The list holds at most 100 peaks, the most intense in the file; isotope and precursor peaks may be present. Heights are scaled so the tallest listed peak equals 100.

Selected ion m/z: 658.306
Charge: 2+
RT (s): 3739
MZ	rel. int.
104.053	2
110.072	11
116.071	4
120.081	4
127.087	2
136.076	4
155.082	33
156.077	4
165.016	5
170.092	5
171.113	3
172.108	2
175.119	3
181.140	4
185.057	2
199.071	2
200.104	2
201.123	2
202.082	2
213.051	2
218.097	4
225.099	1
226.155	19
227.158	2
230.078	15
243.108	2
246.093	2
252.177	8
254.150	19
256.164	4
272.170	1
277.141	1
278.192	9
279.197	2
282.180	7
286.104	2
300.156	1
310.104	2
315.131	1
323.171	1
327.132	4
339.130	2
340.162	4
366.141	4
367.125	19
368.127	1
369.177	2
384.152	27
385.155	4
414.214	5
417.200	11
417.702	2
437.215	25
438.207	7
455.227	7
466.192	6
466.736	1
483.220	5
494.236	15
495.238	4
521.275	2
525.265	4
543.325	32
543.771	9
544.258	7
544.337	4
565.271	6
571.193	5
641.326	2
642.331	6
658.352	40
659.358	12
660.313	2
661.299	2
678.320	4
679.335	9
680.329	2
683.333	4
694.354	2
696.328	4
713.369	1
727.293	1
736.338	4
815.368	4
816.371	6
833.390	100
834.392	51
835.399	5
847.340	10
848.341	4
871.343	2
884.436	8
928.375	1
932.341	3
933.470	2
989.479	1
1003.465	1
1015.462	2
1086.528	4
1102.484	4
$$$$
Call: DNPGVPGNAGPPSH - secure
Calculated mass: 1314.5953 Da
Bond coverage: 11 of 13
Taxon: Homo sapiens
Observed mass: 1314.597 Da
Fragment assignments:
* 110.072 = Imm-H
* 127.087 = PG-CO internal
* 155.082 = PG internal
* 156.077 = y1
* 202.082 = a2
* 213.051 = b2-NH3
* 225.099 = y2-H2O
* 230.078 = b2
* 243.108 = y2
* 254.150 = PGV internal
* 310.104 = b3-NH3
* 323.171 = AGPP internal
* 327.132 = b3
* 340.162 = y3
* 366.141 = b4-H2O
* 367.125 = b4-NH3
* 368.127 = b4-NH3 13C
* 384.152 = b4
* 385.155 = b4 13C
* 417.200 = y9^2
* 417.702 = y9^2 13C
* 437.215 = y4
* 455.227 = a5
* 466.192 = b5-NH3
* 466.736 = y10^2
* 483.220 = b5
* 494.236 = y5
* 495.238 = y5 13C
* 543.771 = y12^2
* 565.271 = y6
* 661.299 = y7-H2O
* 736.338 = y8
* 816.371 = y9-NH3
* 833.390 = y9
* 834.392 = y9 13C
* 835.399 = y9 13C2
* 989.479 = y11
* 1086.528 = y12

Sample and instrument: The specimen is from Homo sapiens. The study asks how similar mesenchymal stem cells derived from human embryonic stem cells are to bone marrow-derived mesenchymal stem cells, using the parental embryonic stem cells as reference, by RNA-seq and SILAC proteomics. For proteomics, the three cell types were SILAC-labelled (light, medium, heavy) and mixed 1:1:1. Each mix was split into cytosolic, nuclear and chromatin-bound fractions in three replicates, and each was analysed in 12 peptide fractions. Sample details: material: cultured cells; method: SILAC triplex (light, medium, heavy), Q Exactive HCD DDA; mixed cell types: embryonic stem cells, embryonic stem cell-derived MSC, bone marrow-derived MSC; extract: cytosolic protein fraction; fraction: 4. Fragment ions were generated by HCD.